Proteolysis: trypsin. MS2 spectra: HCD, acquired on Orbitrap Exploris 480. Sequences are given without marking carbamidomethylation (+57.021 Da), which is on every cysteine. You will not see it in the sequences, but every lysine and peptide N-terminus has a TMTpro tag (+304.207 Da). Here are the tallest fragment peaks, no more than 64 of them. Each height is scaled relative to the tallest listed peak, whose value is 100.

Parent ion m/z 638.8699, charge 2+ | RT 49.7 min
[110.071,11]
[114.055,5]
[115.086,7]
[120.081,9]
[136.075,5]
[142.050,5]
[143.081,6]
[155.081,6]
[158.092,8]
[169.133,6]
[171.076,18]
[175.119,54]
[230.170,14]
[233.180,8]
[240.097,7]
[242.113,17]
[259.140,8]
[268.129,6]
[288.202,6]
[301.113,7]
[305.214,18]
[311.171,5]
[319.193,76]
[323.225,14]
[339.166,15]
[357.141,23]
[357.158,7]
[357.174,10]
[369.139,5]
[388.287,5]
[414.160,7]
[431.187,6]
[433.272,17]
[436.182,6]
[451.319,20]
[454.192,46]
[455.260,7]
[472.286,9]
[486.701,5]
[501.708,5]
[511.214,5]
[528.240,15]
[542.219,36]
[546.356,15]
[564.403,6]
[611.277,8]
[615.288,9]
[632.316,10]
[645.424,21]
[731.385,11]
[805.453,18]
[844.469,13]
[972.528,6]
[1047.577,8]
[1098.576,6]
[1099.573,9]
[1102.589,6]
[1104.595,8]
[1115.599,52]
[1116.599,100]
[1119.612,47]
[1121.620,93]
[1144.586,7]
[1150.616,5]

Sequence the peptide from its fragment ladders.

The neutral mass of the precursor (m/z 638.8699, 2+) is 1275.725 Da.

From the C-terminus, the y series, with water plus one proton (19.018) as its origin:
y1 175.119: +156.101 = R
y? 472.286: +297.167 = a gap of unknown composition
y? 632.316: +160.030 = C(+57.02)
y? 731.385: +99.069 = V
y? 844.469: +113.084 = L/I
Remainder from the last y ion to MH+: 432.26 = Q with the terminal +304.21

b-ion series, N-terminus onward, starting at 1.007 (a proton):
b1 433.272: +432.265 = Q with the terminal +304.21
b2 546.356: +113.084 = L/I
b3 645.424: +99.068 = V
b4 805.453: +160.029 = C(+57.02)

Putting the steps together: QLVC(297.167 Da)R. This is not a full sequence. Each L may be isoleucine.

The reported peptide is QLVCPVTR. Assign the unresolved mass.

- PVT: calculated 297.169, observed 297.167
Total: 1275.729 Da calculated, 1275.725 Da from the precursor.

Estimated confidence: 99%
Fragment assignments:
| m/z | ion |
|---|---|
| 175.12 | y1 |
| 472.29 | y4 |
| 632.32 | y5 |
| 731.39 | y6 |
| 844.47 | y7 |
| 433.27 | b1 |
| 546.36 | b2 |
| 645.42 | b3 |
| 805.45 | b4 |
| 158.09 | y1-NH3 |
| 259.14 | y2-NH3 |
| 455.26 | y4-NH3 |
| 615.29 | y5-NH3 |
| 305.21 | intact tag |